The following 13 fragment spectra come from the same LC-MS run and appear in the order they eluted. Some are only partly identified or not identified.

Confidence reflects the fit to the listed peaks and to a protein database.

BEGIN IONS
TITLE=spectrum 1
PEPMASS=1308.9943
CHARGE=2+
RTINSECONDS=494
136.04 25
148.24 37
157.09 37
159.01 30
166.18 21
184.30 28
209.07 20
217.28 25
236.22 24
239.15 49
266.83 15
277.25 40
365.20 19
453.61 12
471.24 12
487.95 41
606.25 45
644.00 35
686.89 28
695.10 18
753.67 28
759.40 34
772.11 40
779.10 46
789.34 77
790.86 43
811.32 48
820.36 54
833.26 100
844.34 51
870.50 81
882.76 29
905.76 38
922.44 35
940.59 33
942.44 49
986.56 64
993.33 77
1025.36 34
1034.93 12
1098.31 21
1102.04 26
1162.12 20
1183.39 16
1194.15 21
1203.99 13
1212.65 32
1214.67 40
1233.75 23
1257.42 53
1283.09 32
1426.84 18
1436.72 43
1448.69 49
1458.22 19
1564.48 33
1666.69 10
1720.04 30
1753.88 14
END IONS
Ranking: unidentified

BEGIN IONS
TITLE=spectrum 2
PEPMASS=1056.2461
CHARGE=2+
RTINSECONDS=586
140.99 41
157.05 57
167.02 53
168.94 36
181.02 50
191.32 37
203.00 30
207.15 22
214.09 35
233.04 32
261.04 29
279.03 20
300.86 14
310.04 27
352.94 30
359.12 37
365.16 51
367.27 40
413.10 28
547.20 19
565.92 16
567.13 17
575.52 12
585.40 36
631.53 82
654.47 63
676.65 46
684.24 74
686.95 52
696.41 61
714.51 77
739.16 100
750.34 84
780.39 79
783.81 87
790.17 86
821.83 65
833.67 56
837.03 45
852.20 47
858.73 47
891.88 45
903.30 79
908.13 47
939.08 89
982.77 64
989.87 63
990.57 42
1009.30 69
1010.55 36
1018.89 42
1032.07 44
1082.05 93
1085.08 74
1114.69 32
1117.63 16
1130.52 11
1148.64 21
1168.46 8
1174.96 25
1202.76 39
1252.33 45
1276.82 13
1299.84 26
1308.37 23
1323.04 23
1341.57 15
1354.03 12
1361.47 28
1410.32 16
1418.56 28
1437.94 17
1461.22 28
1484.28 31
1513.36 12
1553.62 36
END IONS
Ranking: not identified

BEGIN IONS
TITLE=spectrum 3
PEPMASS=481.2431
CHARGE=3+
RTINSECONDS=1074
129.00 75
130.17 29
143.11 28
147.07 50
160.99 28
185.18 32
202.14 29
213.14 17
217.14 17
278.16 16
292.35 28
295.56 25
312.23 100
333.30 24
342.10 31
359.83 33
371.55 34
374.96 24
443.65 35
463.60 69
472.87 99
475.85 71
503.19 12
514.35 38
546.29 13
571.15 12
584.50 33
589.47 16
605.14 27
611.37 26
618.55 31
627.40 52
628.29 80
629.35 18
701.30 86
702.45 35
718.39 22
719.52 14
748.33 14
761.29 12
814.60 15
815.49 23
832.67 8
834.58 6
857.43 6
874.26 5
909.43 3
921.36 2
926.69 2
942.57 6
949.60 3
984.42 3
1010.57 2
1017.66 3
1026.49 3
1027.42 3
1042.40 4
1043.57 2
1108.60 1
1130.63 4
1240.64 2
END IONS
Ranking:
* STLRDQINSDHR - probable
Peak identities: {"a2": 160.99, "y2": 312.23, "y6^2+": 371.55, "y4": 514.35, "y9^2+": 571.15, "y5-NH3": 611.37, "y10^2+": 627.40, "y5": 628.29, "y5 13C": 629.35, "b6": 701.30, "b6 13C": 702.45, "b7": 814.60, "y8": 984.42, "b10": 1130.63}

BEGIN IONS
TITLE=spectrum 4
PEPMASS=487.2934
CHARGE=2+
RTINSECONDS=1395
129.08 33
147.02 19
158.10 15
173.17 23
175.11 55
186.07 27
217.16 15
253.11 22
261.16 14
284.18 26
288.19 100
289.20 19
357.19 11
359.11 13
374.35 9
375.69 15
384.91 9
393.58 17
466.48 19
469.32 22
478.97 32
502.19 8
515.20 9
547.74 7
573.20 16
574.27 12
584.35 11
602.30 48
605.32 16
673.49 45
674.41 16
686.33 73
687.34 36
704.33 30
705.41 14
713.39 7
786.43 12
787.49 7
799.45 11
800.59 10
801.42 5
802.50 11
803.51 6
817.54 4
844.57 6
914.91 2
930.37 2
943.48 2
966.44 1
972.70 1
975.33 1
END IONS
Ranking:
* VSTRELLR - possible
Peak identities: {"y1-NH3": 158.10, "y1": 175.11, "y2": 288.19, "b5": 573.20, "y5 or b6": 686.33, "b7": 799.45}

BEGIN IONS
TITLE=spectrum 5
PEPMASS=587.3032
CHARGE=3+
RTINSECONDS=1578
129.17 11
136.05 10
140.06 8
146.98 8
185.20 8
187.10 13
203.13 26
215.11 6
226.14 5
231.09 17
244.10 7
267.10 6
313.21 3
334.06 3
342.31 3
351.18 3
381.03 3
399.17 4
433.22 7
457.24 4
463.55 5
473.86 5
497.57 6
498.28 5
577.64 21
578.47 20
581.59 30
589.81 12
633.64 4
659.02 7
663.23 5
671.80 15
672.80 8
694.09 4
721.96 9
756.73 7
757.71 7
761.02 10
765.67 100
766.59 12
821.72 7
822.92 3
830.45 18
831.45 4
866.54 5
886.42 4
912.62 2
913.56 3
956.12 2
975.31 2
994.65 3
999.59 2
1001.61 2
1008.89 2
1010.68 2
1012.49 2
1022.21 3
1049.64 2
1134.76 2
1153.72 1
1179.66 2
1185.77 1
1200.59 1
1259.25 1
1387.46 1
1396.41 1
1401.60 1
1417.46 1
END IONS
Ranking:
* TESTYLAEIHRQSPK - probable
Peak identities: {"y1-H2O": 129.17, "Imm-Y": 136.05, "y1": 146.98, "a2": 203.13, "y2-H2O": 226.14, "b2": 231.09, "y2": 244.10, "y3-H2O": 313.21, "y7^2+": 433.22, "y10^2+": 589.81, "y11^2+": 671.80, "y12^2+": 721.96, "y13^2+": 765.67, "y8": 994.65}

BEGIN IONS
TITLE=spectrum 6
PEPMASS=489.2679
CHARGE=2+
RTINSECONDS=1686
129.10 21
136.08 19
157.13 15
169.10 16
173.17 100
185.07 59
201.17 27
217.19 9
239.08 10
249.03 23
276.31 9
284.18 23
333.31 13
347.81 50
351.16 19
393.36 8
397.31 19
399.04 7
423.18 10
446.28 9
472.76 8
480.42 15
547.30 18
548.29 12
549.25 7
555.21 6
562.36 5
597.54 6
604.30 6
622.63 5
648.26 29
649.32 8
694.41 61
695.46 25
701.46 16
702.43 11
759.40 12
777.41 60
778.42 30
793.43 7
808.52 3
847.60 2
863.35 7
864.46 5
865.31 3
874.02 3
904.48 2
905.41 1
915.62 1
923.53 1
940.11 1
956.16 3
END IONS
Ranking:
* SIETTLGTR - probable
Peak identities: {"y1-H2O": 157.13, "a2": 173.17, "b2": 201.17, "y2": 276.31, "y3": 333.31, "y4": 446.28, "precursor-H2O^2+": 480.42, "y5": 547.30, "y6": 648.26, "y6 13C": 649.32, "b7": 702.43, "y7-H2O": 759.40, "y7": 777.41, "y7 13C": 778.42}

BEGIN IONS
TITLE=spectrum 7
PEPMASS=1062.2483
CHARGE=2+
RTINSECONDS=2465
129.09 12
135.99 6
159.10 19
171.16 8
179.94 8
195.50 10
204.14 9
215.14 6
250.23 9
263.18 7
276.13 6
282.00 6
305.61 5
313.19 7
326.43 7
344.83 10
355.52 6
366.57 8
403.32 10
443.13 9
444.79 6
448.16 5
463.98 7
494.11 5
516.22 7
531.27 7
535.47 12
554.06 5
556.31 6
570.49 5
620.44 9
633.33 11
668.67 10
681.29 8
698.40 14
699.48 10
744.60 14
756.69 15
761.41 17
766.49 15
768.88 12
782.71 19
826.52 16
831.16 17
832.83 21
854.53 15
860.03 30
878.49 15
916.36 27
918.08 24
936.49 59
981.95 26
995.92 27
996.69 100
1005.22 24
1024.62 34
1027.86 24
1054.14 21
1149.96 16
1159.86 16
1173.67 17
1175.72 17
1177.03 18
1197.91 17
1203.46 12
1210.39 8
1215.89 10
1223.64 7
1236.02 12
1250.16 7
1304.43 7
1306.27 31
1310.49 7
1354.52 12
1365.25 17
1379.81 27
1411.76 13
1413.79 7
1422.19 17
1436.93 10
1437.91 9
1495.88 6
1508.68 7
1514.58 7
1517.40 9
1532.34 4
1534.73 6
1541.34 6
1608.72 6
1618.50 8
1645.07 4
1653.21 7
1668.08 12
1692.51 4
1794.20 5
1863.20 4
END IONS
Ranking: not identified

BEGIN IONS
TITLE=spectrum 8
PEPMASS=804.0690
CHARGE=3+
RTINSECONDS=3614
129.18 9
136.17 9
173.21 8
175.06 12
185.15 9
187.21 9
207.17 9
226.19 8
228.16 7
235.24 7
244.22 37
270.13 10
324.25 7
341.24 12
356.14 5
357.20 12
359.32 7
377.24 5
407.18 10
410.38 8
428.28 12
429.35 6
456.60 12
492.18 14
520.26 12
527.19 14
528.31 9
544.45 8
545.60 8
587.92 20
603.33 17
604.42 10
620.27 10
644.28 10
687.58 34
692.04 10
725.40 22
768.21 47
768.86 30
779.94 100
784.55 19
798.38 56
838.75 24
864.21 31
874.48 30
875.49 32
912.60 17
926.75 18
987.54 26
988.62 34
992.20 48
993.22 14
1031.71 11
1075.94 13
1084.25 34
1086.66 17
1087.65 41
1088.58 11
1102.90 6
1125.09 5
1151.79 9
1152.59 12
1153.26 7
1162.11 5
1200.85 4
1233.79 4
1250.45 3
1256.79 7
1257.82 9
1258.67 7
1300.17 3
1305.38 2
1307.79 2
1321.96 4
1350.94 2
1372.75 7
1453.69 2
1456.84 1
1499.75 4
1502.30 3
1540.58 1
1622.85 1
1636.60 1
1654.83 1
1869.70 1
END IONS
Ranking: not identified

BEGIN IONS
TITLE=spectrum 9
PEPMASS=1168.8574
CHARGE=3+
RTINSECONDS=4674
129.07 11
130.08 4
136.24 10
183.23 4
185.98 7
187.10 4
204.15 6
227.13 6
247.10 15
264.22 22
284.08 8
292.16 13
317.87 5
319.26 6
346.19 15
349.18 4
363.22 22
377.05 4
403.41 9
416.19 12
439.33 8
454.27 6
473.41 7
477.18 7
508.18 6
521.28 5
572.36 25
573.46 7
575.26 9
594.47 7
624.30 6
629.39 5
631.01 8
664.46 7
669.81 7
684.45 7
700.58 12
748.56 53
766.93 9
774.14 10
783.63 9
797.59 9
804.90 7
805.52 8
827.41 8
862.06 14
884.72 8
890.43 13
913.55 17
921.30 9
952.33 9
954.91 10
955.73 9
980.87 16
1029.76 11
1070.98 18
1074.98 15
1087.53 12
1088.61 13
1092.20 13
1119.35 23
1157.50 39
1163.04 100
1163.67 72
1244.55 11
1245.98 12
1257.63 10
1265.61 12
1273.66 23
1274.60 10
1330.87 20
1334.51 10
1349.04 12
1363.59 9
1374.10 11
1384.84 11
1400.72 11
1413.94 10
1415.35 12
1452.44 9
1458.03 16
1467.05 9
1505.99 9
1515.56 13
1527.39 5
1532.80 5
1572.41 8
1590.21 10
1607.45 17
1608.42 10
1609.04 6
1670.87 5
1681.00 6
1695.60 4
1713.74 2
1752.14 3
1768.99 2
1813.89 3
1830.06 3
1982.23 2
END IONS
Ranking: unknown

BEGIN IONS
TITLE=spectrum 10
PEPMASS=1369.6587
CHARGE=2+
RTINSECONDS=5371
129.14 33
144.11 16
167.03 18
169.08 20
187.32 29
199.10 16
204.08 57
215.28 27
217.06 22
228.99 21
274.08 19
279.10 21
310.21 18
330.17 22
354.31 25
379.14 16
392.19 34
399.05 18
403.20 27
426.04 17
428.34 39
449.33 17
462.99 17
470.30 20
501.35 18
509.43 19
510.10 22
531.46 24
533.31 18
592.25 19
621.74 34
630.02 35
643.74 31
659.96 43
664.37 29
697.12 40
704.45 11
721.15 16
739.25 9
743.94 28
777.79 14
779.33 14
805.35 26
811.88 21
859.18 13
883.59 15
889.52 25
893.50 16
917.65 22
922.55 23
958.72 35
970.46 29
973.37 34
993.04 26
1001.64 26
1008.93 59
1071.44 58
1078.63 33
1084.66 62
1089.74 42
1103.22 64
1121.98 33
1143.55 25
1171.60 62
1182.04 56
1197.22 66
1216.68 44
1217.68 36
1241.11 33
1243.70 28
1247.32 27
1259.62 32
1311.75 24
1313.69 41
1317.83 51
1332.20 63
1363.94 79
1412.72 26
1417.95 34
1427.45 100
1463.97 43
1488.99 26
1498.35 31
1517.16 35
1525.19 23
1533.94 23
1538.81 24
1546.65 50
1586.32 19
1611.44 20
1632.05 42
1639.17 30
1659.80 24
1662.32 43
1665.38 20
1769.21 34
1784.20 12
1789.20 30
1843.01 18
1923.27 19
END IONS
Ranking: none found

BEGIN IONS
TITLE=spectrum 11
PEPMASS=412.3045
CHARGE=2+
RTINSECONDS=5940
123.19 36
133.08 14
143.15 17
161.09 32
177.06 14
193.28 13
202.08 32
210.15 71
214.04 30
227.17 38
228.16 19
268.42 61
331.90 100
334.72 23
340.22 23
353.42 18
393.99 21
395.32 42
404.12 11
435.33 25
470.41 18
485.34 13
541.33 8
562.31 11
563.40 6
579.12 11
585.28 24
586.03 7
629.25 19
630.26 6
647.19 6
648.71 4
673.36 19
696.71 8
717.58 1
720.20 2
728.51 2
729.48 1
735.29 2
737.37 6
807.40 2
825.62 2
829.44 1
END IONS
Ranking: no confident match

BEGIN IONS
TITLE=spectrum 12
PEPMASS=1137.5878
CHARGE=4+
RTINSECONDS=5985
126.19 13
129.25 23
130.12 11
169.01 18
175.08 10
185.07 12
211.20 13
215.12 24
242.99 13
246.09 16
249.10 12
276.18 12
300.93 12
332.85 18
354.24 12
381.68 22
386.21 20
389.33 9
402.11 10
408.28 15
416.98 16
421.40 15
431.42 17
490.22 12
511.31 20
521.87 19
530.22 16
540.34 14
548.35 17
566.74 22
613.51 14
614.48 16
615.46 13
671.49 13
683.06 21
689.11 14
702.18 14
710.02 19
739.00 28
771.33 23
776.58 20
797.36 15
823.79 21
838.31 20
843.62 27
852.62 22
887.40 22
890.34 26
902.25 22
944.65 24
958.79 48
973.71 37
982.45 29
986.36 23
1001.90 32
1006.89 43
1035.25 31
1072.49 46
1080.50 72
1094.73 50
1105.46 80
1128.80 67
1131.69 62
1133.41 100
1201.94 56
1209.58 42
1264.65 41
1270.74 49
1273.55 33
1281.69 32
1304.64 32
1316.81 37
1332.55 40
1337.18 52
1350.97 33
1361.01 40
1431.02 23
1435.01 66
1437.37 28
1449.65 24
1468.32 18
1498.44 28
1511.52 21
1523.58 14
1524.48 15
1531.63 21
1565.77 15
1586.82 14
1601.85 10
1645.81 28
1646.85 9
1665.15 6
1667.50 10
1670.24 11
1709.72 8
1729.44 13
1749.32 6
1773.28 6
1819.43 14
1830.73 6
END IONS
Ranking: not identified

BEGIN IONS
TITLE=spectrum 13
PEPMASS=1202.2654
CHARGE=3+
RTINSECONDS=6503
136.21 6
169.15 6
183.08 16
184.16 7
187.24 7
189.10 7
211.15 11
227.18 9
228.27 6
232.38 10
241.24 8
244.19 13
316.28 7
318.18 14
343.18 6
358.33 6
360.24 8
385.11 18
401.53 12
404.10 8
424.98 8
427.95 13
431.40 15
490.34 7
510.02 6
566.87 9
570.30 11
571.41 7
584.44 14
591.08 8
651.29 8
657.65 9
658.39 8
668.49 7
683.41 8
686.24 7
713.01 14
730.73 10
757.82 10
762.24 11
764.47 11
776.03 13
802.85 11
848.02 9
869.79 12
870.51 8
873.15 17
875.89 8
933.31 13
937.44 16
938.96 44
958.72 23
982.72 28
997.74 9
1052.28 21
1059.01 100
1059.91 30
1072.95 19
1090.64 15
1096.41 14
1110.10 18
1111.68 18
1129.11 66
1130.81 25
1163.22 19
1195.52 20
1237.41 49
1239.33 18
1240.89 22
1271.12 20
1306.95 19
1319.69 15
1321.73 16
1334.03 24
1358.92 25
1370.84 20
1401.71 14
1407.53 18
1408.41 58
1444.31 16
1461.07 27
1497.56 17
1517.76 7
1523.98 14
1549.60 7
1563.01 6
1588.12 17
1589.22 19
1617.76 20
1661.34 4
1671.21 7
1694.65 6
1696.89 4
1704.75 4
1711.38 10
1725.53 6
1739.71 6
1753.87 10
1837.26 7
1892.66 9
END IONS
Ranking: no reliable match

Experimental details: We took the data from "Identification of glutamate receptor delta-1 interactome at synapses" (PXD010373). Material from Mus musculus was analysed. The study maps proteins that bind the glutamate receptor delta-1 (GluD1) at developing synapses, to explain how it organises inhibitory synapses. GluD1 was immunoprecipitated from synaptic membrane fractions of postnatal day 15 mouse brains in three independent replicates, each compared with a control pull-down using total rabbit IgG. Recorded for this sample: strain: Swiss; material: brain synaptic membrane fraction; time: postnatal day 15; extract: immunoprecipitation, on-bead tryptic digest. Cleavage enzyme: trypsin. Run on Orbitrap Fusion Lumos, fragmented with HCD. Expect fragment mass errors of up to 0.5 m/z.